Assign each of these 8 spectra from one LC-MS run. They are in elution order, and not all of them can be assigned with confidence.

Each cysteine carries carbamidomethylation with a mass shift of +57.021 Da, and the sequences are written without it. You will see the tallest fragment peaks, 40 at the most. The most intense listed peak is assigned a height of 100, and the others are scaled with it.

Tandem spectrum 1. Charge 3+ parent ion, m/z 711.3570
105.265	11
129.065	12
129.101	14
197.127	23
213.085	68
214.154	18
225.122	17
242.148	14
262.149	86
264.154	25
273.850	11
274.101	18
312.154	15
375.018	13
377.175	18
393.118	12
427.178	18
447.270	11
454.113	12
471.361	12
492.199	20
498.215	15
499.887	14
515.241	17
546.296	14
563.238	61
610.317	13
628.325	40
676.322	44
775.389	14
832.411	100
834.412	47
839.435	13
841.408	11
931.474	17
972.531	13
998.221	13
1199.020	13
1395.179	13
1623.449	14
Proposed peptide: QLSDALPDVSSSVGVLADDSR with an M+1 precursor
Certainty: firm, 99%
Mods: none
Chemical formula: C88H147N25O36
Precursor neutral mass: 2131.049 Da (M+1 peak)
Marked peaks: 832.411 y(8), 262.149 y(2), 213.085 internal PD, 563.238 y(5), 676.322 y(6), 628.325 b(6), 492.199 y(4), 427.178 b(4)-NH3, 377.175 y(3), 274.101 internal SDA, 214.154 a(2), 225.122 b(2)-NH3, 931.474 y(9), 515.241 b(5), 312.154 b(3)-NH3, 498.215 b(5)-NH3, 242.148 b(2), 775.389 y(7), 610.317 b(6)-H2O

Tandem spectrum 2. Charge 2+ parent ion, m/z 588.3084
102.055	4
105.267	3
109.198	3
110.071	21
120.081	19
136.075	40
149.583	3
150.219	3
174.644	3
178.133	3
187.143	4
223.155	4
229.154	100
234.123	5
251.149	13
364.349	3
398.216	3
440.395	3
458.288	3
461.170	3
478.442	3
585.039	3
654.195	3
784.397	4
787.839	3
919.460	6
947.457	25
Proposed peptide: LHFDLTGYPL
Certainty: fair, 65%
Next best: something else (speculative, 35%)
Precursor neutral mass: 1174.602 Da
Marked peaks: 229.154 y(2), 136.075 imm(Y), 947.457 b(8), 110.071 imm(H), 120.081 imm(F), 251.149 b(2), 919.460 a(8), 223.155 a(2), 784.397 b(7), 398.216 b(3)

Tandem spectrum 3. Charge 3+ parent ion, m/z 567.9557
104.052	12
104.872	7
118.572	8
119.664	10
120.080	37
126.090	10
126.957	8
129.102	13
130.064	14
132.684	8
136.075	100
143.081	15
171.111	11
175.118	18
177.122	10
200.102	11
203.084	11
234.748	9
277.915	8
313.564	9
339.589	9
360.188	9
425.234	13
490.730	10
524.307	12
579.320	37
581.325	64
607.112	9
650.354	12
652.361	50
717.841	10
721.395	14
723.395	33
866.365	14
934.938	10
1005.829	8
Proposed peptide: MANDTLYGLAAGVFTR with an M+2 precursor
Certainty: good, 90%
Mods: none
Chemical formula: C75H118N20O23S
Precursor neutral mass: 1700.845 Da (M+2 peak)
Marked peaks: 136.075 imm(Y), 120.080 imm(F), 579.320 y(5), 175.118 y(1), 866.365 b(8), 721.395 y(7), 104.052 imm(M), 650.354 y(6), 203.084 b(2), 200.102 internal AAG

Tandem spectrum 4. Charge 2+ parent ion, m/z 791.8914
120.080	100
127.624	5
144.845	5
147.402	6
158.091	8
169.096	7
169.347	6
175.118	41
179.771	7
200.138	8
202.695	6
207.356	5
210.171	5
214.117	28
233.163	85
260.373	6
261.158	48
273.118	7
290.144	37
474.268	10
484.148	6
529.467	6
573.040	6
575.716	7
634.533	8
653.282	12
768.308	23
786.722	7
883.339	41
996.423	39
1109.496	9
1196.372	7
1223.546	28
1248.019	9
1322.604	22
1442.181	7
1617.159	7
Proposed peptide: FIVNLLDN[Deamidated]TFDDR
Certainty: firm, 98%
Mods: deamidation on N8
Chemical formula: C71H107N17O24
Error: +0.5 ppm
Precursor neutral mass: 1581.768 Da
Marked peaks: 120.080 imm(F), 233.163 a(2), 261.158 b(2), 175.118 y(1), 883.339 y(7), 996.423 y(8), 290.144 y(2), 214.117 internal VN, 1223.546 y(10), 768.308 y(6), 1322.604 y(11), 653.282 y(5), 474.268 b(4), 1109.496 y(9), 158.091 y(1)-NH3, 273.118 y(2)-NH3

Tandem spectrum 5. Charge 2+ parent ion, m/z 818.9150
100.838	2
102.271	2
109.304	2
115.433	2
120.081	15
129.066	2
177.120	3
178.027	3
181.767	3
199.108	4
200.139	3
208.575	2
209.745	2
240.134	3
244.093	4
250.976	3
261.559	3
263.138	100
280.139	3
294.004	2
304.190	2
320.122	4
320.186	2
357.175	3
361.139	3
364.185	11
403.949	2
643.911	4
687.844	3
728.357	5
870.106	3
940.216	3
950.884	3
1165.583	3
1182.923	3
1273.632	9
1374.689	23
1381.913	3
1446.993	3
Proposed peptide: KENLQDLFGDITPF
Certainty: tentative, 60%
Next best: something else (tentative, 40%)
Precursor neutral mass: 1635.815 Da
Marked peaks: 263.138 y(2), 1374.689 b(12), 120.081 imm(F), 364.185 y(3), 1273.632 b(11), 728.357 b(6), 320.122 internal FGD, 199.108 internal TP, 244.093 internal EN, 240.134 b(2)-H2O, 687.844 b(12)^2, 357.175 internal ENL

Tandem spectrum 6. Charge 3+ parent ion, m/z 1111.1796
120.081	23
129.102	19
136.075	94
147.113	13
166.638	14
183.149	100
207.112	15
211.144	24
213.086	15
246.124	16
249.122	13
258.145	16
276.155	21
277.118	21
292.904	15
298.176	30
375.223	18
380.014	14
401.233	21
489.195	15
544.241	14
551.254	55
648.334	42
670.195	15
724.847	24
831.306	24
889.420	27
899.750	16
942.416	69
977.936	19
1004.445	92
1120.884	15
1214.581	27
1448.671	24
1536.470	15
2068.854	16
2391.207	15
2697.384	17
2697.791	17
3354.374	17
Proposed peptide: MLRPFEDDPIYAPISMDTEGEFESWVEK
Certainty: good, 90%
Mods: none
Chemical formula: C150H219N33O49S2
Error: +2.1 ppm
Precursor neutral mass: 3330.517 Da
Cleavage: one end was not made by the enzyme
Marked peaks: 183.149 internal PI-CO, 136.075 imm(Y), 1004.445 b(8), 942.416 y(16)^2, 551.254 b(9)^2, 648.334 y(5), 298.176 internal PIS, 1214.581 b(10), 889.420 b(7), 1448.671 b(12), 724.847 b(12)^2, 211.144 internal PI, 120.081 imm(F), 276.155 y(2), 277.118 internal FE, 401.233 b(3), 129.102 y(1)-H2O, 977.936 y(17)^2, 375.223 y(3), 258.145 y(2)-H2O, 213.086 internal DP, 489.195 internal PFED, 544.241 internal PISMD, 147.113 y(1), 249.122 internal FE-CO

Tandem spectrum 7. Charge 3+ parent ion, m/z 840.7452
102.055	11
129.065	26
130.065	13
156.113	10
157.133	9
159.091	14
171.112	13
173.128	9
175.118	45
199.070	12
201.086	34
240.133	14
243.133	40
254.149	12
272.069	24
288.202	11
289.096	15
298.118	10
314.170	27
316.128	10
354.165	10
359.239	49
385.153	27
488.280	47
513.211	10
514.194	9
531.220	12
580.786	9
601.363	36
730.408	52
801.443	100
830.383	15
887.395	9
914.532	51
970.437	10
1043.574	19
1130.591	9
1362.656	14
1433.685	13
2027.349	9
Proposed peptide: QCIEWIGTVAN[Deamidated]DSEIAELEALR with an M+2 precursor
Certainty: good, 90%
Mods: deamidation on N11
Chemical formula: C108H172N28O39S
Precursor neutral mass: 2519.214 Da (M+2 peak)
Marked peaks: 801.443 y(7), 730.408 y(6), 914.532 y(8), 359.239 y(3), 488.280 y(4), 175.118 y(1), 243.133 internal IE, 601.363 y(5), 201.086 internal AE, 385.153 b(3)-NH3, 314.170 internal EIA, 272.069 b(2)-NH3, 1043.574 y(9), 830.383 b(6), 289.096 b(2), 159.091 imm(W), 171.112 internal IG, 531.220 b(4), 288.202 y(2), 102.055 imm(E), 316.128 internal EW, 970.437 b(8)-H2O, 298.118 internal EW-H2O, 513.211 b(4)-H2O, 514.194 b(4)-NH3, 1130.591 y(10)

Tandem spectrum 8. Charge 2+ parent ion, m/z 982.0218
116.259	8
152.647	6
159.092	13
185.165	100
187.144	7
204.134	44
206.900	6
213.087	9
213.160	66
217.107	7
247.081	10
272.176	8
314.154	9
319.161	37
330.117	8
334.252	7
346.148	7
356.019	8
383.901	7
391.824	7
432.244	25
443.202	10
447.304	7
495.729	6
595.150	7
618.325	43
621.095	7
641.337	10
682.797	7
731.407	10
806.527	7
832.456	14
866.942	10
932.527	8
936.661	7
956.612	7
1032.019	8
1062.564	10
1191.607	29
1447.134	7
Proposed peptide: IVVN[Deamidated]ETLEMVTLWLDGK with an M+2 precursor
Certainty: good, 90%
Mods: deamidation on N4
Chemical formula: C89H145N19O28S
Precursor neutral mass: 1962.029 Da (M+2 peak)
Marked peaks: 185.165 a(2), 213.160 b(2), 204.134 y(2), 618.325 y(5), 319.161 y(3), 1191.607 y(10), 432.244 y(4), 832.456 y(7), 159.092 imm(W), 1062.564 y(9), 731.407 y(6)

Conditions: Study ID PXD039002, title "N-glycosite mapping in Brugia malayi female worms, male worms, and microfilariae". Organism of origin: Brugia malayi. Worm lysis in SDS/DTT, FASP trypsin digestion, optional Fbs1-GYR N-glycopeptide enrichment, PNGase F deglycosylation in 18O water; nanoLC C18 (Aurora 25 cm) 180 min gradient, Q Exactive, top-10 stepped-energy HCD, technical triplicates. Conditions of this sample: material: whole worms; time: adult female; treatment: PNGase F deglycosylation in 18O water; extract: total tryptic peptides (no enrichment). Digestion of the proteins employed trypsin. Peptides were fragmented with HCD and the spectra were recorded on Q Exactive.